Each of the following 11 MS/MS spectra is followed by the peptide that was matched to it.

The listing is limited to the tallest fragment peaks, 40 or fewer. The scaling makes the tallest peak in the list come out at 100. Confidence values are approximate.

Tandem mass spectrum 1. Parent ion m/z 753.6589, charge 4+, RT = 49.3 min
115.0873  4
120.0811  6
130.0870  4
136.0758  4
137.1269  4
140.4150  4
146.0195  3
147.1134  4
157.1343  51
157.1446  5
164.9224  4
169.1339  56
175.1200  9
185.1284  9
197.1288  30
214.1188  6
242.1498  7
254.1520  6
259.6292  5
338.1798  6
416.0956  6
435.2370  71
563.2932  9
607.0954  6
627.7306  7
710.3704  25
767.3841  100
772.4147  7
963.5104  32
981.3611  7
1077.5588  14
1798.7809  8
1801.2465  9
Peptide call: AIPVVGEGLHAAHQAILQQGGPVGFQPYR as its M+1 isotope (good, 90%)
Taxon: Homo sapiens
Neutral mass: 3010.606 Da (M+1 peak)
Assigned peaks: 120.0811 -> imm F; 136.0758 -> imm Y; 157.1343 -> a2+; 169.1339 -> PV-CO internal; 175.1200 -> y1+; 185.1284 -> b2+; 197.1288 -> PV internal; 242.1498 -> LQ internal; 254.1520 -> GPV internal; 338.1798 -> y2+; 435.2370 -> y3+; 563.2932 -> y4+; 710.3704 -> y5+; 767.3841 -> y6+; 963.5104 -> y8+; 1077.5588 -> y10+

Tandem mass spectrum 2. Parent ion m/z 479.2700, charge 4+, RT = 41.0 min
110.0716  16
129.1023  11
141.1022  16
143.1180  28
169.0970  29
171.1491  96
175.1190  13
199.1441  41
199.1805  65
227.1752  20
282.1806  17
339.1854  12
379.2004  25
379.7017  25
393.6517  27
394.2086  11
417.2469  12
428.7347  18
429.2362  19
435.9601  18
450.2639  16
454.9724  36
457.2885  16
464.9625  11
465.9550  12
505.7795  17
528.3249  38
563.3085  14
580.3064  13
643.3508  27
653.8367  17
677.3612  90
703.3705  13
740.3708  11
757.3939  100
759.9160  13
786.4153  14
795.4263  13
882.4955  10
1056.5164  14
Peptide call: LLPAIVHINHQPYLER as its M+1 isotope (good, 90%)
Taxon: Homo sapiens
Neutral mass: 1913.051 Da (M+1 peak)
Assigned peaks: 110.0716 -> imm H; 175.1190 -> y1+; 199.1805 -> a2+; 227.1752 -> b2+; 282.1806 -> LPA internal; 339.1854 -> y5++; 394.2086 -> y6-H2O++; 417.2469 -> y3+; 580.3064 -> y4+; 653.8367 -> y10++; 677.3612 -> y5+; 703.3705 -> y11++; 759.9160 -> y12++; 786.4153 -> y13-H2O++; 795.4263 -> y13++; 1056.5164 -> y8+

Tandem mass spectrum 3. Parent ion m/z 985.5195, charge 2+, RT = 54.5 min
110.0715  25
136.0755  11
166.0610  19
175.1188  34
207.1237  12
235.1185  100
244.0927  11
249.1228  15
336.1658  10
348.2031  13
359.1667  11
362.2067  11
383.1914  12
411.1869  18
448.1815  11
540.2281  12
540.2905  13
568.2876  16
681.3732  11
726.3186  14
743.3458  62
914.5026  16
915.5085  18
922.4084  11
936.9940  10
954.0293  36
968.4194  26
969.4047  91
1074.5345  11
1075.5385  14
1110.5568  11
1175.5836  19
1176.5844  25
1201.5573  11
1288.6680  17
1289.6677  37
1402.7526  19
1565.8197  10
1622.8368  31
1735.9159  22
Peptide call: PHLGYILTC(cam)PSN(deam)LGTGLR (good, 90%)
Taxon: Homo sapiens
Neutral mass: 1969.024 Da
Assigned peaks: 110.0715 -> imm H; 136.0755 -> imm Y; 175.1188 -> y1+; 207.1237 -> a2+; 235.1185 -> b2+; 348.2031 -> b3+; 568.2876 -> b5+; 681.3732 -> b6+; 915.5085 -> y9+; 936.9940 -> y17++; 1075.5385 -> y10+; 1176.5844 -> y11+; 1289.6677 -> y12+; 1402.7526 -> y13+; 1565.8197 -> y14+; 1622.8368 -> y15+; 1735.9159 -> y16+

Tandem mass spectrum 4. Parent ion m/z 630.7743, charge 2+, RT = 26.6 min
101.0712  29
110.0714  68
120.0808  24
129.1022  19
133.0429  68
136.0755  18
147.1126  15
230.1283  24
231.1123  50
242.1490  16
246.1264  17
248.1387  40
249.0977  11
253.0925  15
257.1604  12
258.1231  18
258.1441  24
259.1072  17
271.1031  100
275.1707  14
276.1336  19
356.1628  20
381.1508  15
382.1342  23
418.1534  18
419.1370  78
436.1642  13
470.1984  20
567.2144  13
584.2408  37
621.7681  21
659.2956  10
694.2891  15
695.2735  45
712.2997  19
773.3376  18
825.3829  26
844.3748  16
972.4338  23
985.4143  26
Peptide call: QFC(cam)LQNAQHD (firm, 99%)
Neutral mass: 1259.534 Da
Assigned peaks: 101.0712 -> a1+; 110.0714 -> imm H; 120.0808 -> imm F; 133.0429 -> imm C(cam); 242.1490 -> LQ internal; 248.1387 -> a2+; 253.0925 -> y2-H2O+; 258.1231 -> b2-H2O+; 259.1072 -> b2-NH3+; 271.1031 -> y2+; 276.1336 -> b2+; 381.1508 -> y3-H2O+; 382.1342 -> y3-NH3+; 418.1534 -> b3-H2O+; 419.1370 -> b3-NH3+; 436.1642 -> b3+; 470.1984 -> y4+; 567.2144 -> y5-NH3+; 584.2408 -> y5+; 621.7681 -> precursor-H2O++; 659.2956 -> b5-H2O+; 694.2891 -> y6-H2O+; 695.2735 -> y6-NH3+; 712.2997 -> y6+; 773.3376 -> b6-H2O+; 825.3829 -> y7+; 844.3748 -> b7-H2O+; 972.4338 -> b8-H2O+; 985.4143 -> y8+

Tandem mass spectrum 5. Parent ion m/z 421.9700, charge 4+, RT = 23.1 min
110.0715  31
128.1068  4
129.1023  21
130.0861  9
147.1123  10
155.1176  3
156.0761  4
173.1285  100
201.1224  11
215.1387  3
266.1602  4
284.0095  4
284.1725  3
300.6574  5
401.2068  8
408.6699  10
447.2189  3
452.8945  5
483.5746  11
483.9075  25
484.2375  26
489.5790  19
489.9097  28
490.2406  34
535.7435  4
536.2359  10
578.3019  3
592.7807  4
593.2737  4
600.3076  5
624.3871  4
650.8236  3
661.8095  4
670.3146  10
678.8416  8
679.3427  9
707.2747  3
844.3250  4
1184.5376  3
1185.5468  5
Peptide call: TVQGSGHQEHINIHK (good, 85%); other (speculative, 15%)
Neutral mass: 1683.851 Da
Assigned peaks: 110.0715 -> imm H; 129.1023 -> y1-H2O+; 130.0861 -> y1-NH3+; 147.1123 -> y1+; 173.1285 -> a2+; 201.1224 -> b2+; 266.1602 -> y2-H2O+; 284.1725 -> y2+; 452.8945 -> y12+++; 578.3019 -> y9++; 624.3871 -> y5+; 678.8416 -> y12++; 679.3427 -> y12++ M+1

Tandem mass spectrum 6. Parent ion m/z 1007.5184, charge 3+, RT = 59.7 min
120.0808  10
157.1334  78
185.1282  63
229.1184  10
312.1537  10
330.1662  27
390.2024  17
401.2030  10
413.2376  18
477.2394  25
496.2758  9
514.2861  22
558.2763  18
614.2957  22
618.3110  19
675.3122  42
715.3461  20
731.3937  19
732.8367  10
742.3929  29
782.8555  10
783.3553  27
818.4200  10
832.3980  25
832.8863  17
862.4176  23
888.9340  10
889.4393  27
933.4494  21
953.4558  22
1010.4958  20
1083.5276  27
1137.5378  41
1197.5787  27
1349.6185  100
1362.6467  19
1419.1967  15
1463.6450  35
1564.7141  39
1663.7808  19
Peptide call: AILDTLDIFLEIVTNPDGFAFTHSTNR (firm, 99%)
Taxon: Homo sapiens
Neutral mass: 3019.533 Da
Assigned peaks: 120.0808 -> imm F; 157.1334 -> a2+; 185.1282 -> b2+; 229.1184 -> LD internal; 312.1537 -> LDT-H2O internal; 330.1662 -> LDT internal; 390.2024 -> y3+; 413.2376 -> b4+; 477.2394 -> y4+; 496.2758 -> b5-H2O+; 514.2861 -> b5+; 614.2957 -> y5+; 675.3122 -> y12++; 715.3461 -> y6+; 742.3929 -> b7+; 782.8555 -> y14++; 832.3980 -> y15++; 862.4176 -> y7+; 888.9340 -> y16++; 933.4494 -> y8+; 953.4558 -> y17++; 1083.5276 -> y19++; 1137.5378 -> y10+; 1197.5787 -> y21++; 1349.6185 -> y12+; 1463.6450 -> y13+; 1564.7141 -> y14+; 1663.7808 -> y15+

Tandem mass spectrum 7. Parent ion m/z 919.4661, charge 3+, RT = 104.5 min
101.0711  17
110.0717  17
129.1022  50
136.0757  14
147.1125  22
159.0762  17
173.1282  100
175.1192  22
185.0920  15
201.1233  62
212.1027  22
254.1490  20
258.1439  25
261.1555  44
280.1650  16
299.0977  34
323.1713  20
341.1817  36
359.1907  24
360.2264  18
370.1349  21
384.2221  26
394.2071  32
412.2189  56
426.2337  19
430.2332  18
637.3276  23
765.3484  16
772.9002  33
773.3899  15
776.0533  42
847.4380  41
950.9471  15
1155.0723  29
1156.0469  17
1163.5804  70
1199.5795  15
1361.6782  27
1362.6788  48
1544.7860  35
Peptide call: SLGTAPSLQNNQPVEFNHAINYVNK as its M+1 isotope (good, 90%)
Taxon: Homo sapiens
Neutral mass: 2755.376 Da (M+1 peak)
Assigned peaks: 101.0711 -> imm Q; 110.0717 -> imm H; 129.1022 -> y1-H2O+; 136.0757 -> imm Y; 147.1125 -> y1+; 159.0762 -> GT internal; 173.1282 -> a2+; 185.0920 -> PS internal; 201.1233 -> b2+; 258.1439 -> b3+; 261.1555 -> y2+; 341.1817 -> b4-H2O+; 359.1907 -> b4+; 360.2264 -> y3+; 412.2189 -> b5-H2O+; 426.2337 -> PSLQ internal; 430.2332 -> b5+; 637.3276 -> y5+; 772.9002 -> y13++; 1155.0723 -> y20-NH3++; 1163.5804 -> y20++; 1544.7860 -> y13+

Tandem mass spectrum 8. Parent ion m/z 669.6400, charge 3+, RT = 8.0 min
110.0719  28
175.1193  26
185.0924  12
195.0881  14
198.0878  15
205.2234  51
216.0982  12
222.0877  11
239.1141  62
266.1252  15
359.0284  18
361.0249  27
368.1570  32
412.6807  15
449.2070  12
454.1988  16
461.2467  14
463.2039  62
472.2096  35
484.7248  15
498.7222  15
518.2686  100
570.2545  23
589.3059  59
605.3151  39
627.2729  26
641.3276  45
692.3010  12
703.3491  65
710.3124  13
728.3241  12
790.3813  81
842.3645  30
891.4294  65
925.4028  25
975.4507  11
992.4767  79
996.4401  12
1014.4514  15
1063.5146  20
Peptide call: THETGTTNTATTSNAGSAQR as its M+1 isotope (good, 90%)
Taxon: Homo sapiens
Neutral mass: 2005.898 Da (M+1 peak)
Assigned peaks: 110.0719 -> imm H; 175.1193 -> y1+; 198.0878 -> TN-H2O internal; 216.0982 -> TN internal; 239.1141 -> b2+; 368.1570 -> b3+; 412.6807 -> b8-H2O++; 461.2467 -> y4+; 463.2039 -> b9-H2O++; 472.2096 -> b9++; 498.7222 -> b10-H2O++; 518.2686 -> y5+; 589.3059 -> y6+; 627.2729 -> b6+; 703.3491 -> y7+; 710.3124 -> b7-H2O+; 728.3241 -> b7+; 790.3813 -> y8+; 842.3645 -> b8+; 891.4294 -> y9+; 925.4028 -> b9-H2O+; 975.4507 -> y10-NH3+; 992.4767 -> y10+; 996.4401 -> b10-H2O+; 1014.4514 -> b10+; 1063.5146 -> y11+

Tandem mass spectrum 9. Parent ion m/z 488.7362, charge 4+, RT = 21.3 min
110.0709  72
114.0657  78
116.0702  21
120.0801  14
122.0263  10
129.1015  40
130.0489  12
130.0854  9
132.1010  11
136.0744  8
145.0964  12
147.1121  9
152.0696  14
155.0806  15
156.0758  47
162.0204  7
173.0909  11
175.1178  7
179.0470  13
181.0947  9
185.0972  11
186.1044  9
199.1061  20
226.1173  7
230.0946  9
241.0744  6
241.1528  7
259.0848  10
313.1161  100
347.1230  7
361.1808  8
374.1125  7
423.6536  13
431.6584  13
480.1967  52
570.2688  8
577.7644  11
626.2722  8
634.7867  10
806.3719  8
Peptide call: ATAPTELNC(cam)DDFKKGER (good, 90%)
Taxon: Homo sapiens
Neutral mass: 1950.916 Da
Assigned peaks: 120.0801 -> imm F; 145.0964 -> a2+; 155.0806 -> b2-H2O+; 173.0909 -> b2+; 175.1178 -> y1+; 181.0947 -> y3++; 226.1173 -> b3-H2O+; 361.1808 -> y3+; 570.2688 -> y14+++; 577.7644 -> y9++; 626.2722 -> y10-NH3++; 634.7867 -> y10++; 806.3719 -> y13++

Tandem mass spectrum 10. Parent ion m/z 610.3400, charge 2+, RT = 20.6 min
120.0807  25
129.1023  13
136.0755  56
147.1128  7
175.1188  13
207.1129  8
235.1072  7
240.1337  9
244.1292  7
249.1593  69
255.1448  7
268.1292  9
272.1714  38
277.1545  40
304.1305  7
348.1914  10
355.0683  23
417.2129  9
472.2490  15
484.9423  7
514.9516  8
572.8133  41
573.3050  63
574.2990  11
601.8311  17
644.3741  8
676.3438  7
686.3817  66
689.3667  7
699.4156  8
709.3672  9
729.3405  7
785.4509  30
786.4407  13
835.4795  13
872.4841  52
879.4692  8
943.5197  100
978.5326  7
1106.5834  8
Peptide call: LYASVLTAQ(deam)PR (firm, 99%)
Taxon: Homo sapiens
Neutral mass: 1218.665 Da
Assigned peaks: 136.0755 -> imm Y; 175.1188 -> y1+; 207.1129 -> YA-CO internal; 235.1072 -> YA internal; 249.1593 -> a2+; 255.1448 -> y2-NH3+; 272.1714 -> y2+; 277.1545 -> b2+; 348.1914 -> b3+; 417.2129 -> b4-H2O+; 472.2490 -> y4+; 686.3817 -> y6+; 785.4509 -> y7+; 872.4841 -> y8+; 943.5197 -> y9+; 1106.5834 -> y10+

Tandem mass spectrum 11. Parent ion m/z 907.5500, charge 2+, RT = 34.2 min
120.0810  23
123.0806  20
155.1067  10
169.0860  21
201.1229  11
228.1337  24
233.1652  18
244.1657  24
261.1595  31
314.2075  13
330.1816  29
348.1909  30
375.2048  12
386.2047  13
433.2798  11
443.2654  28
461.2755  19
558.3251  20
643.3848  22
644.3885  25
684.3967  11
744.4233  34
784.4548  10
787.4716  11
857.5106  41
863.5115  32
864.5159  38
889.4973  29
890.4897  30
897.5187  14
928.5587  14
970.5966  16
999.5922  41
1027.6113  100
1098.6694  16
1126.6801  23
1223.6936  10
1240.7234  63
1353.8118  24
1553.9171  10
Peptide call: FLSLINVGLISVSNLPK (good, 90%)
Taxon: Homo sapiens
Neutral mass: 1813.085 Da
Assigned peaks: 120.0810 -> imm F; 201.1229 -> LS internal; 228.1337 -> IN internal; 233.1652 -> a2+; 244.1657 -> y2+; 261.1595 -> b2+; 314.2075 -> LSL internal; 330.1816 -> b3-H2O+; 348.1909 -> b3+; 433.2798 -> a4+; 443.2654 -> b4-H2O+; 461.2755 -> b4+; 558.3251 -> y5+; 744.4233 -> y7+; 787.4716 -> b7+; 857.5106 -> y8+; 970.5966 -> y9+; 1027.6113 -> y10+; 1126.6801 -> y11+; 1223.6936 -> y12-NH3+; 1240.7234 -> y12+; 1353.8118 -> y13+; 1553.9171 -> y15+

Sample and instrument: The specimen is from Homo sapiens. Ions fragmented via HCD.